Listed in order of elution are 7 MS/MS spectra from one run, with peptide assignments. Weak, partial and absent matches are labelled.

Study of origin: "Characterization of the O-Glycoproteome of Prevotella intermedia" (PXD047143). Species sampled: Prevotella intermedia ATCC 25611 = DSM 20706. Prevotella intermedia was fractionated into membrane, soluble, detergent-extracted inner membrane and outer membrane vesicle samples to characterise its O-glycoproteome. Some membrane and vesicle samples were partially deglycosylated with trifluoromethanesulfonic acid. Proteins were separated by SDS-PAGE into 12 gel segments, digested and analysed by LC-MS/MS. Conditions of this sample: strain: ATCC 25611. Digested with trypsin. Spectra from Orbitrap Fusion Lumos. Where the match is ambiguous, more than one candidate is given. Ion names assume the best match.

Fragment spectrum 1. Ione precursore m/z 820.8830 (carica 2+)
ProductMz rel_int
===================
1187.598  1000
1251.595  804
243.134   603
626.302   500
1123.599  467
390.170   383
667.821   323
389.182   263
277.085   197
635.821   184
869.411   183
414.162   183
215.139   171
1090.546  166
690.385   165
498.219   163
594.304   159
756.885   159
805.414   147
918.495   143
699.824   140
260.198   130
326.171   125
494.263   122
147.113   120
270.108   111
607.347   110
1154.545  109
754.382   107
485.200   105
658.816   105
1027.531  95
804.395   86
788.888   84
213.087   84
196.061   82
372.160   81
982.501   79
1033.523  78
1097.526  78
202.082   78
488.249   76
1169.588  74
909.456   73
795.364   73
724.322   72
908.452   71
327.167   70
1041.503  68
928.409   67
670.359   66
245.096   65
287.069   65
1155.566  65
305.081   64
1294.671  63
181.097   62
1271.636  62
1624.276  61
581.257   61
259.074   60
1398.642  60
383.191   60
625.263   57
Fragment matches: y1 147.11, a2 215.14, b2 243.13, y2 260.20, PGD internal 270.11, b3-CH4SO 326.17, b3-H2O 372.16, PGDL internal 383.19, b3 390.17, PGDLD internal 498.22, y11^2 626.30, y12-CH4SO^2 667.82, y12^2 699.82, y6 754.38, prec-CH4SO^2 788.89, y7 869.41, y8 982.50, y9 1097.53, y10 1154.55, y11 1251.60, y12 1398.64
Top candidate: IEM[+15.9949]PGDLDM[+31.9898]LSMIK
Confidence: 45%
Next best: IEM[+15.9949]PGDLDMLSM[+31.9898]IK (40%)

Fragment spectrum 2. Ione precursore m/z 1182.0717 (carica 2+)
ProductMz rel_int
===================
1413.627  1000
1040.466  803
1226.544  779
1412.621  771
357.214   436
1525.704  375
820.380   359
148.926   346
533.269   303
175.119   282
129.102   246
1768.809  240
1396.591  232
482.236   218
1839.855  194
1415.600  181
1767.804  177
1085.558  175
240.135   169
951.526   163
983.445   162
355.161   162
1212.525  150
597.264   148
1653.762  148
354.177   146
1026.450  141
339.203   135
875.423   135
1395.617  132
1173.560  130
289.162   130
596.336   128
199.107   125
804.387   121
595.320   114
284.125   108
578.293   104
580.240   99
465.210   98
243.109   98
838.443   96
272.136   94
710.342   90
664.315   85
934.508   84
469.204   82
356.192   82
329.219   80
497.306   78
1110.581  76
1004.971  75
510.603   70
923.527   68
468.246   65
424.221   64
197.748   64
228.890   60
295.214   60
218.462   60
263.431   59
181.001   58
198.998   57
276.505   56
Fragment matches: y1 175.12, PAA internal 240.14, NQ internal 243.11, y2-NH3 272.14, DPA internal 284.13, y2 289.16, a3 329.22, b3-H2O 339.20, PAAN internal 354.18, DPAA internal 355.16, NQI internal 356.19, b3 357.21, PAANQ internal 482.24, y4 533.27, PAANQI internal 595.32, b6 596.34, y7 820.38, b8 838.44, a9 923.53, b9-NH3 934.51, b9 951.53, y8 983.45, y9 1040.47, prec-NH3^2 1173.56, y10 1226.54, y11 1412.62, y11+i 1413.63, y12 1525.70, y13 1653.76, y14 1767.80, y14+i 1768.81
Top candidate: KIDPAANQIWWGYGTETE[+14.0157]NR
Confidence: 85%
Next best: none of these (15%)
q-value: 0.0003

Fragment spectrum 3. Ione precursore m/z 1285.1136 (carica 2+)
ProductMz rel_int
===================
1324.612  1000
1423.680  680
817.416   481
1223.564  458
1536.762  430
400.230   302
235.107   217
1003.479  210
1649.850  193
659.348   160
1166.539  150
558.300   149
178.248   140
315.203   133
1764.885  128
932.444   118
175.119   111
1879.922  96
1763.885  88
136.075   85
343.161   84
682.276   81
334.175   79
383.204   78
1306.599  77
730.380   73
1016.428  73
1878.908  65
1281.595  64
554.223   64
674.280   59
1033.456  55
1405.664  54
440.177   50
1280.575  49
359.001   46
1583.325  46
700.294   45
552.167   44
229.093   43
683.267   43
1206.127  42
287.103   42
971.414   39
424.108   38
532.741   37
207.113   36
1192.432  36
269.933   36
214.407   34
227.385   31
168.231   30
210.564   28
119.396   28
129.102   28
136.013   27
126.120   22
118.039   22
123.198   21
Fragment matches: imm Y 136.08, y1 175.12, a2 207.11, NN internal 229.09, b2 235.11, b3 334.18, VEN internal 343.16, y3-NH3 383.20, y3 400.23, y5 558.30, y6 659.35, b6-NH3 674.28, y7 730.38, y8 817.42, y9 932.44, y10 1003.48, b9-NH3 1016.43, b9 1033.46, y11 1166.54, y12 1223.56, y13-H2O 1306.60, y13 1324.61, y14-H2O 1405.66, y14 1423.68, y15 1536.76, y16 1649.85, y17 1763.89, y17+i 1764.89, y18 1878.91, y18+i 1879.92
Top candidate: YAVENNN[+0.9840]NLLVTGYADSATGTPQR
Confidence: 60%
Next best: YAVENNNN[+0.9840]LLVTGYADSATGTPQR (25%); YAVENN[+0.9840]NNLLVTGYADSATGTPQR (5%); YAVEN[+0.9840]NNNLLVTGYADSATGTPQR (5%)

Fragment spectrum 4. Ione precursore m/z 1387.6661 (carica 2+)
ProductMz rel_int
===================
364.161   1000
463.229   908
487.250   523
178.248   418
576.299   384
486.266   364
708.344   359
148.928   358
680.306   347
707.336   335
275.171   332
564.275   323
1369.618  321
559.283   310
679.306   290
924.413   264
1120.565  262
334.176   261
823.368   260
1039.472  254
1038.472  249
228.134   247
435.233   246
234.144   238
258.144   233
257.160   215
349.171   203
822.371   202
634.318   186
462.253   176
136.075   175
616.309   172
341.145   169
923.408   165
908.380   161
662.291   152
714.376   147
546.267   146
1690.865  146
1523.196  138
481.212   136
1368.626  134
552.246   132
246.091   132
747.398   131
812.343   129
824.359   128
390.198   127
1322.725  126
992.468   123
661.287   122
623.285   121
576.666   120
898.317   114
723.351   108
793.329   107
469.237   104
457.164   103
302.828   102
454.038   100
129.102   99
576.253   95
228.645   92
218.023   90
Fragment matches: y1-H2O 129.10, imm Y 136.08, y2-H2O 257.16, y2-NH3 258.14, y2 275.17, b3 334.18, PN[+0.9840]Q internal 341.15, y3 390.20, y4-H2O 469.24, b4 481.21, y4 487.25, b5 552.25, b6-CH4SO 559.28, b7-CH4SO 616.31, b6 623.29, b7-H2O 662.29, b7 680.31, y6 714.38, y8 992.47, y9 1120.57, y15 1690.87
Top candidate: GLYM[+15.9949]AAGAAFDSGIEAIKYDNLPN[+0.9840]QK
Confidence: 95%
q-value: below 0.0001

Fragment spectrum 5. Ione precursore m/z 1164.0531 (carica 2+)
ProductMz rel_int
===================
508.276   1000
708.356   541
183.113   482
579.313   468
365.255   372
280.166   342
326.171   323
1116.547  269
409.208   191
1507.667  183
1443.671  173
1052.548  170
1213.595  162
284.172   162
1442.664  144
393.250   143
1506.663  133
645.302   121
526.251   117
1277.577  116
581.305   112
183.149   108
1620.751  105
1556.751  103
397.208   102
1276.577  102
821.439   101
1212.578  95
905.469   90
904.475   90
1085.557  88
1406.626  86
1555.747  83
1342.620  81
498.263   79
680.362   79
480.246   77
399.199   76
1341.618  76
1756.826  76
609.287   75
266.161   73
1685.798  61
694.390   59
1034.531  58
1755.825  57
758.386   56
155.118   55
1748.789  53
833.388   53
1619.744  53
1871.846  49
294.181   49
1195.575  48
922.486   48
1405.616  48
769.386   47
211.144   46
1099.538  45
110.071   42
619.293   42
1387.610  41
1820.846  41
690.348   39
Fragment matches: imm H 110.07, a2 155.12, b2 183.11, PL-CO internal 183.15, PL internal 211.14, y2-H2O 266.16, b3 280.17, y2 284.17, PLD internal 326.17, a4 365.26, b4 393.25, PLDA internal 397.21, y3 399.20, y4 498.26, b5 508.28, PLDAE internal 526.25, b6 579.31, y5-CH4SO 581.31, PNFLM[+15.9949] internal 619.29, y5 645.30, a7 680.36, b7-H2O 690.35, y6-CH4SO 694.39, b7 708.36, y6 758.39, b8 821.44, b9-H2O 904.48, b9 922.49, y9-CH4SO 1052.55, y9 1116.55, y10-CH4SO 1212.58, y10 1276.58, y10+i 1277.58, y11-CH4SO 1341.62, y11-CH4SO+i 1342.62, y11-H2O 1387.61, y11 1405.62, y12-CH4SO 1442.66, y12-CH4SO+i 1443.67, y12 1506.66, y12+i 1507.67, y13-CH4SO 1555.75, y13-CH4SO+i 1556.75, y13 1619.74, y14 1748.79, y15-CH4SO 1755.83, y15-CH4SO+i 1756.83
Top candidate: [+26.0157]-VGPLDAELTEC[+57.0215]PNFLM[+15.9949]VDHK
Confidence: 90%
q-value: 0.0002

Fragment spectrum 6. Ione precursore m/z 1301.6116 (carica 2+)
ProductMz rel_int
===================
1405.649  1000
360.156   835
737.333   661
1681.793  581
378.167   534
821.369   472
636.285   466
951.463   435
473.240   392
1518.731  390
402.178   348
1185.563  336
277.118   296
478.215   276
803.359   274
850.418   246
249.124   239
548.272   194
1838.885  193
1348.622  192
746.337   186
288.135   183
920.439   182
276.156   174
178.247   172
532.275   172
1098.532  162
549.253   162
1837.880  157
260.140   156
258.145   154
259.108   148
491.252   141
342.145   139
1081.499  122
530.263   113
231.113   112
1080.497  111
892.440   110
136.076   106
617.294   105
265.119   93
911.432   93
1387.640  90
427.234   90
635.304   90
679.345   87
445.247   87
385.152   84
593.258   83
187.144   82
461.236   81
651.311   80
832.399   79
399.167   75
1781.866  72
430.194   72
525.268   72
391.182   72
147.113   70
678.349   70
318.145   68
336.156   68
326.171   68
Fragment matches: imm Y 136.08, y1 147.11, y2-H2O 258.15, y2 276.16, b3-H2O 318.15, b3 336.16, y3 391.18, SE[+57.0215]GV internal 430.19, y4 478.22, y5 549.25, y6 636.29, y7 737.33, y8-H2O 832.40, y8 850.42, y9 951.46, b10-H2O 1080.50, y10-NH3 1081.50, y11 1185.56, y12 1348.62, y13-H2O 1387.64, y13 1405.65
Top candidate: AYTIGSE[+57.0215]GVYVGYSFTLTSASDEK
Confidence: 30%
Next best: none of these (70%)

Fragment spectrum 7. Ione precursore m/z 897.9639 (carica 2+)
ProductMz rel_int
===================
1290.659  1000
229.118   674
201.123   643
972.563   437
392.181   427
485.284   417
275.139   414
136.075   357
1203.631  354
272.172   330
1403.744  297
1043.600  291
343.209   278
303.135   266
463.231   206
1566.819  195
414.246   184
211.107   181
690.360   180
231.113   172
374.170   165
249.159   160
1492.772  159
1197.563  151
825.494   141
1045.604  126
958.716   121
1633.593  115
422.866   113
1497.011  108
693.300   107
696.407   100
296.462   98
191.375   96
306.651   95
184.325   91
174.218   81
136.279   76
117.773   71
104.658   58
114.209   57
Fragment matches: imm Y 136.08, a2 201.12, b2-H2O 211.11, b2 229.12, y2 272.17, y3 343.21, b3-H2O 374.17, b3 392.18, y4 414.25, y5 485.28, y8 825.49, y9 972.56, y10 1043.60, b10 1197.56, y11 1203.63, y12 1290.66, y13 1403.74, y14 1566.82
Top candidate: [+42.0106]-SVYISC[+57.0215]AFNLIAAAPR
Confidence: 70%
Next best: none of these (30%)